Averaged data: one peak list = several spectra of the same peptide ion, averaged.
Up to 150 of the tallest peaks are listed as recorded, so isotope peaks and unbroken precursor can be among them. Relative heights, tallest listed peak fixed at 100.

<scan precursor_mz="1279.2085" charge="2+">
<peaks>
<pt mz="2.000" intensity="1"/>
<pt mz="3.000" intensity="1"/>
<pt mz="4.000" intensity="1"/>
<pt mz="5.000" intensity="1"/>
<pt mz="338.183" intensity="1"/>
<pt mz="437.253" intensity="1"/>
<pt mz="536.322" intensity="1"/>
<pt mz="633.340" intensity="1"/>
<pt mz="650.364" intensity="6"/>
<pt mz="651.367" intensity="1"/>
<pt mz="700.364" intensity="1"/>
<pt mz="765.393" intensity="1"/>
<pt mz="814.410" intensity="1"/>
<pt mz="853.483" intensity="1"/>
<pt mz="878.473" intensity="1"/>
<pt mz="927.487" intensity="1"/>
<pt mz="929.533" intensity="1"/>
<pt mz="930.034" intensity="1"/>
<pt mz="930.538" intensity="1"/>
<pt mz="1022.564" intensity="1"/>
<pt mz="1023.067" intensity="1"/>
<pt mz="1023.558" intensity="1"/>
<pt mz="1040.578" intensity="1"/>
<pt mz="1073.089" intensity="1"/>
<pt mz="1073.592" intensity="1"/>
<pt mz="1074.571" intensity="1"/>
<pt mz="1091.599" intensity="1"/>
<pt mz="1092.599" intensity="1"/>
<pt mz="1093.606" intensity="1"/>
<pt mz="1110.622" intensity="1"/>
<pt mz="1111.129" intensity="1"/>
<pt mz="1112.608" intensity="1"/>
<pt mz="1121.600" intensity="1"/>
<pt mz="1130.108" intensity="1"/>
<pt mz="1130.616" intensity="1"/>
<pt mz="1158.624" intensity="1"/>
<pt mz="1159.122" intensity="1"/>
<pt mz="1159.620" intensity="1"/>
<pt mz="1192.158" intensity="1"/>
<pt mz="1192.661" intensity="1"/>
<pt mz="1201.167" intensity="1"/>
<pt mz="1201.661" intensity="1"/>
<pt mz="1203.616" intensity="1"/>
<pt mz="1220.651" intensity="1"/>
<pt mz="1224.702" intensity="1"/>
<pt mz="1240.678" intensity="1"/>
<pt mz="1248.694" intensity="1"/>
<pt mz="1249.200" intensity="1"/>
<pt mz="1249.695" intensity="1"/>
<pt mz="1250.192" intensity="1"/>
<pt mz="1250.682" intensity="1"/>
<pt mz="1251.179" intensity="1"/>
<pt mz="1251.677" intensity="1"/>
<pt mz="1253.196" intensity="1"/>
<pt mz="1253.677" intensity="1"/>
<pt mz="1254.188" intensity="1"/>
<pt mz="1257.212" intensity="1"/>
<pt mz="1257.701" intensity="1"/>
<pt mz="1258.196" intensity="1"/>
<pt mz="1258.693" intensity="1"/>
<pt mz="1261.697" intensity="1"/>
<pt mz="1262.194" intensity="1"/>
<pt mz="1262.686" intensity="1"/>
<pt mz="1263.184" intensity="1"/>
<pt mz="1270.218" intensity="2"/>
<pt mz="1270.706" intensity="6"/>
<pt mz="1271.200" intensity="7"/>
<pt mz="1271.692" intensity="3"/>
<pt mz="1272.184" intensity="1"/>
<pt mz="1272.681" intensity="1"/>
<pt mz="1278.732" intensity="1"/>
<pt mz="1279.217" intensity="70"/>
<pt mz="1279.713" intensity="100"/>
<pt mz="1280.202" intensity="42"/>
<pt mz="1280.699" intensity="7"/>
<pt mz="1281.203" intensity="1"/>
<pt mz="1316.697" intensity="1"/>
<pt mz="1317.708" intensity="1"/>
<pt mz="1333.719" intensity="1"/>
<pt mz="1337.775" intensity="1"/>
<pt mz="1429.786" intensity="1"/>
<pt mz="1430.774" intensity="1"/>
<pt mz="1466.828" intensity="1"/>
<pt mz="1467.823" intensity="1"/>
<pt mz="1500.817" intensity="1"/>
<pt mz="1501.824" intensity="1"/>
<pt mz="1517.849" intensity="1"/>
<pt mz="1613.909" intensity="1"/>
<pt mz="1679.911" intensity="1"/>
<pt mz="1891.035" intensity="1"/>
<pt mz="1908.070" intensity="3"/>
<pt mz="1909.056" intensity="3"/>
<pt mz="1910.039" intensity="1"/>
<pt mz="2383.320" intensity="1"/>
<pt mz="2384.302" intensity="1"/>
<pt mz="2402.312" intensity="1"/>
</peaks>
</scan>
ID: LKGNTGENLLALLEGRLDNVVYR (confident)
Modified residues: none
Monoisotopic mass: 2556.4024 Da
Explained intensity: 95%
Bond coverage: 18 of 22
Matched peaks:
- y2, 338.183
- y3, 437.253
- y4, 536.322
- y5, 650.364
- y6, 765.393
- y7, 878.473
- y9, 1091.599
- y10, 1220.651
- y11, 1333.719
- y13, 1517.849
- y16++, 929.533
- y18++, 1022.564
- y19++, 1073.089
- y20++, 1130.108
- y21++, 1158.624
- b7, 700.364
- b8, 814.410
- b9, 927.487
- b10, 1040.578
- b12, 1224.702
- b13, 1337.775
- b14, 1466.828
- b18, 1908.070
- b21++, 1110.622
- b22, 2383.320
- b22++, 1192.158
- y5-NH3, 633.340
- y9-H2O, 1073.592
- y9-NH3, 1074.571
- y10-NH3, 1203.616
- y11-NH3, 1316.697
- y12-NH3, 1429.786
- y13-NH3, 1500.817
- y14-NH3, 1613.909
- y20-NH3++, 1121.600
- b18-NH3, 1891.035
- precursor-H2O++, 1270.218
- precursor-NH3++, 1270.706
- precursor++, 1279.217
- y5 13C, 651.367
- y16++ 13C, 930.034
- y16++ 13C2, 930.538
- y18++ 13C, 1023.067
- y18++ 13C2, 1023.558
- y9 13C, 1092.599
- y9 13C2, 1093.606
- b21++ 13C, 1111.129
- y20++ 13C, 1130.616
- y21++ 13C, 1159.122
- y21++ 13C2, 1159.620
- b22++ 13C, 1192.661
- precursor-NH3++ 13C, 1271.200
- precursor-NH3++ 13C2, 1271.692
- precursor-NH3++ 13C3, 1272.184
- precursor++ 13C, 1279.713
- precursor++ 13C2, 1280.202
- precursor++ 13C3, 1280.699
- y11-NH3 13C, 1317.708
- y12-NH3 13C, 1430.774
- b14 13C, 1467.823
- y13-NH3 13C, 1501.824
- b18 13C, 1909.056
- b18 13C2, 1910.039
- b22 13C, 2384.302

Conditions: The sample comes from Escherichia coli. The fragmentation method was HCD.